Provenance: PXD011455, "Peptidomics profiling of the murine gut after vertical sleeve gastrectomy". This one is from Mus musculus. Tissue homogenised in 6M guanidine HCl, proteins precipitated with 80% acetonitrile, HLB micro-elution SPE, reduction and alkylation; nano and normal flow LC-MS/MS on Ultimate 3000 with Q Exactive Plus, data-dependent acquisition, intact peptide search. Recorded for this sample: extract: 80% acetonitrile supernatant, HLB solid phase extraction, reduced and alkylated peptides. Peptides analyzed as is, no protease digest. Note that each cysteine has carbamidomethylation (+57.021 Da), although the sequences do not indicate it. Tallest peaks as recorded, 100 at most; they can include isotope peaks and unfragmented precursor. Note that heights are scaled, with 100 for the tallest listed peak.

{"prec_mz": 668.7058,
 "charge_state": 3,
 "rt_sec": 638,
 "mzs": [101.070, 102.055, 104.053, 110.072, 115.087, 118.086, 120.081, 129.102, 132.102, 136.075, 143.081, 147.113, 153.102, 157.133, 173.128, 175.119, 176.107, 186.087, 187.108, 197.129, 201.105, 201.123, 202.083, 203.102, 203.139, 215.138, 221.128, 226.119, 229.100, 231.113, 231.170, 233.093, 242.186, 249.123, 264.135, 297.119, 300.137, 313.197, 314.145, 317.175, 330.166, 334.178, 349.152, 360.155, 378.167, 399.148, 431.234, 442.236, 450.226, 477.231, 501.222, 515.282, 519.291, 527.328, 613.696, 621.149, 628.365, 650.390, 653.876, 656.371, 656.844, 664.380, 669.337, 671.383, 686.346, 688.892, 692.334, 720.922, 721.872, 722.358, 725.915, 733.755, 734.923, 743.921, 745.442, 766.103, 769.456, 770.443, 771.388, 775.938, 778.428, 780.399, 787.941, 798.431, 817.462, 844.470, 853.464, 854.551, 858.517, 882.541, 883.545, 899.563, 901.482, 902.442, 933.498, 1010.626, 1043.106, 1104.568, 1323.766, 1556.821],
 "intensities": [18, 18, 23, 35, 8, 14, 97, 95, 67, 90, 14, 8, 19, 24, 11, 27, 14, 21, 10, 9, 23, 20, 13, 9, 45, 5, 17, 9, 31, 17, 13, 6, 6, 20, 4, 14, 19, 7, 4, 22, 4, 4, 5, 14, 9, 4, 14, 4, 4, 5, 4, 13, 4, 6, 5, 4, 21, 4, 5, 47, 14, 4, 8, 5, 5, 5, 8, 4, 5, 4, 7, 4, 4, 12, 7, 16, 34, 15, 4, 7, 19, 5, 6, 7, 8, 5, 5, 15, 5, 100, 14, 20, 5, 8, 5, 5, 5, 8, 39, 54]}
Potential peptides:
1) GVRLTELLKQGQYSPMAI: high
PTMs: none; Molecular formula: C89H150N24O26S; Intensity explained: 53%; Bond coverage: 12 of 17; Protein: ATP synthase F(1) complex subunit alpha, mitochondrial (Atp5f1a, Q03265); Location: 464-481; Organism: Mus musculus; Neutral mass: 2003.096 Da; Order taken from the database: G1-R3, L4-T5, Q10-Q12
Fragment assignments: {"101.070": "immonium Q", "102.055": "immonium E", "104.053": "immonium M", "129.102": "a2", "132.102": "y1", "136.075": "immonium Y", "186.087": "int(QG)", "197.129": "int(LT-18)", "201.105": "int(PM-28)", "203.139": "y2", "215.138": "int(LT)", "229.100": "int(PM)", "242.186": "int(LK)", "300.137": "int(PMA)", "313.197": "b3", "314.145": "int(QGQ)", "334.178": "y3", "349.152": "int(GQY)", "431.234": "y4", "527.328": "b5", "653.876": "b12-17^2+", "656.371": "b6", "734.923": "b13-18^2+", "743.921": "b13^2+", "769.456": "b7", "778.428": "b14-18^2+", "882.541": "b8", "883.545": "b8 iso1", "901.482": "b16^2+", "1010.626": "b9", "1323.766": "b12", "1556.821": "b14-17"}